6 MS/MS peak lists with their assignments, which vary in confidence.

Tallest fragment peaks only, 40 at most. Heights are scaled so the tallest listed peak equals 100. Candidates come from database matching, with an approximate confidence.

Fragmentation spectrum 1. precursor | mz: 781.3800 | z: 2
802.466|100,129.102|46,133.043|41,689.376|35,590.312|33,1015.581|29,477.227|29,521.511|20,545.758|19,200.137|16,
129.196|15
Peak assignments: 477.227 (y4), 590.312 (y5 +I), 689.376 (y6 +V), 802.466 (y7 +I), 1015.581 (y9 +NV), 129.102 (y1-H2O), 133.043 (immonium C(cam))
Interpretation: VDC[+57.0215]GDNVIVINSEK [90%]
Backbone bonds with an ion: 5 of 13; Order not fixed by the main ion series: V1-D5, N6-V7, N11-K14

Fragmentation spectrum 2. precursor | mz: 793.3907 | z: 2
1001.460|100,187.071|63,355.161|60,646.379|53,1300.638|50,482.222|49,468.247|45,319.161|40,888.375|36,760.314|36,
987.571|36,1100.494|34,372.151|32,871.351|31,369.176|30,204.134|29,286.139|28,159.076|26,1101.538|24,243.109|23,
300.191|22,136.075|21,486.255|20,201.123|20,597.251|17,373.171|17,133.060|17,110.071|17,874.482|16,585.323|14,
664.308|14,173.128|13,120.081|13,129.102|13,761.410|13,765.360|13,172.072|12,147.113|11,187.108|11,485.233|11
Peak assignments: 147.113 (y1 +K), 204.134 (y2 +G), 319.161 (y3 +N[+0.9840]), 482.222 (y4 +Y), 597.251 (y5 +D), 760.314 (y6 +Y), 888.375 (y7 +Q), 1001.460 (y8 +L), 1300.638 (y11 +SLV), 187.071 (b2 +DA), 286.139 (b3 +V), 373.171 (b4 +S), 486.255 (b5 +L), 585.323 (b6 +V), 129.102 (y1-H2O), 187.108 (y2-NH3), 871.351 (y7-NH3), 355.161 (b4-H2O), 468.247 (b5-H2O), 159.076 (a2), 173.128 (internal SL-CO), 201.123 (internal SL), 300.191 (internal VSL), 136.075 (immonium Y)
Interpretation: DAVSLVLQYDYN[+0.9840]GK [99%]
Backbone bonds with an ion: 12 of 13; Order not fixed by the main ion series: D1-A2

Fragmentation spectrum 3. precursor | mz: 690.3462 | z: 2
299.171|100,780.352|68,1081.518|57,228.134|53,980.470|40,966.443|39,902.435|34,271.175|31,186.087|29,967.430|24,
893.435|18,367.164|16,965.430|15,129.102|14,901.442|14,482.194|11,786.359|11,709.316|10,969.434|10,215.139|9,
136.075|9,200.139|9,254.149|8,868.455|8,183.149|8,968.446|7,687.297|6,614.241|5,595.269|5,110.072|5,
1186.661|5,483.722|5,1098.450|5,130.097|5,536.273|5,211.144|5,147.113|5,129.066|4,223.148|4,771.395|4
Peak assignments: 147.113 (y1 +K), 367.164 (y3 +GM[+31.9898]), 482.194 (y4 +D), 595.269 (y5 +L), 709.316 (y6 +N), 780.352 (y7 +A), 893.435 (y8 +I), 980.470 (y9 +S), 1081.518 (y10 +T), 129.066 (b2 +AG), 186.087 (b3 +G), 299.171 (b4 +L), 129.102 (y1-H2O), 271.175 (a4), 200.139 (internal NL-CO), 215.139 (internal LT), 228.134 (internal NL)
Interpretation: AGGLTSIANLDGM[+31.9898]K [90%]
Backbone bonds with an ion: 11 of 13; Order not fixed by the main ion series: A1-G2, G12-M13

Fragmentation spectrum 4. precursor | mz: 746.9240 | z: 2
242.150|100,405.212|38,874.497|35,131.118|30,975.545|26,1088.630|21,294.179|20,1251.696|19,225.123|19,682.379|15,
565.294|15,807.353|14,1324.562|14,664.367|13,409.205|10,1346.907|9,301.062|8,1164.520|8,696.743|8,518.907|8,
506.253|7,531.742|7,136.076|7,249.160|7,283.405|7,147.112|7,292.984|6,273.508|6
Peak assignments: 147.112 (y1 +K), 294.179 (y2 +F), 409.205 (y3 +N[+0.9840]), 565.294 (y5 +GV), 664.367 (y6 +V), 874.497 (y8 +PI), 975.545 (y9 +T), 1088.630 (y10 +I), 1251.696 (y11 +Y), 242.150 (b2 +LQ), 405.212 (b3 +Y), 225.123 (b2-NH3), 136.076 (immonium Y)
Interpretation: LQYITPIVGVN[+0.9840]FK [99%]
Backbone bonds with an ion: 9 of 12; Order not fixed by the main ion series: L1-Q2, P6-I7, G9-V10

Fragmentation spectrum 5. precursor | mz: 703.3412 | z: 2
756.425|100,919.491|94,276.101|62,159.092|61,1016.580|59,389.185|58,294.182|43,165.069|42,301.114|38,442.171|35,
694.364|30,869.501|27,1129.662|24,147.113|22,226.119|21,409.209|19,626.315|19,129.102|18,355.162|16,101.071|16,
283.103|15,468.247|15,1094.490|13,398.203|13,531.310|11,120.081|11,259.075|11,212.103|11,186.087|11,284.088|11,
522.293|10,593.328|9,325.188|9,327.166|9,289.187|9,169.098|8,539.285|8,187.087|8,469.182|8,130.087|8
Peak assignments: 147.113 (y1 +K), 294.182 (y2 +F), 409.209 (y3 +D), 522.293 (y4 +I), 593.328 (y5 +A), 919.491 (y8 +PQT), 186.087 (b2 +QG), 301.114 (b3 +D), 129.102 (y1-H2O), 130.087 (y1-NH3), 283.103 (b3-H2O), 284.088 (b3-NH3), 469.182 (b4-H2O), 1094.490 (b10-H2O), 101.071 (a1), 226.119 (internal PQ), 327.166 (internal PQT), 398.203 (internal PQTA), 626.315 (internal PQTAID), 120.081 (immonium F), 159.092 (immonium W)
Interpretation: QGDWPQTAIDFK [99%]
Backbone bonds with an ion: 8 of 11; Order not fixed by the main ion series: Q1-G2, P5-T7

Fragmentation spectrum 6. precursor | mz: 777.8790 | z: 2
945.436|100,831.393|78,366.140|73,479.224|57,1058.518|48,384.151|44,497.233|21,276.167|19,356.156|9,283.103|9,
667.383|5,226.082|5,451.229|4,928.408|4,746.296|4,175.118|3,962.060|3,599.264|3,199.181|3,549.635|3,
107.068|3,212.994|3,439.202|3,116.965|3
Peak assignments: 175.118 (y1 +R), 276.167 (y2 +T), 831.393 (y7), 945.436 (y8 +N), 1058.518 (y9 +I), 226.082 (b3 +AN[-17.0265]G), 283.103 (b4 +G), 384.151 (b5 +T), 497.233 (b6 +L), 928.408 (y8-NH3), 366.140 (b5-H2O), 479.224 (b6-H2O), 356.156 (a5)
Interpretation: AN[-17.0265]GGTLINPNTQDTR [70%]; else other [30%]

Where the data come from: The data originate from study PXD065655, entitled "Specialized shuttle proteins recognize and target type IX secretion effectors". Organism: Flavobacterium johnsoniae. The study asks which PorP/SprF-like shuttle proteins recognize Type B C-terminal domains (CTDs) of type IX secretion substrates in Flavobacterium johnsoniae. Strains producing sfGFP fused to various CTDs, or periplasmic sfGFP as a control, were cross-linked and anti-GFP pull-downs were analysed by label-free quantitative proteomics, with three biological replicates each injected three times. The digestion used trypsin. The instrument was Q Exactive Plus. Where isotope peaks gave a fragment's charge, it was converted to its singly charged m/z.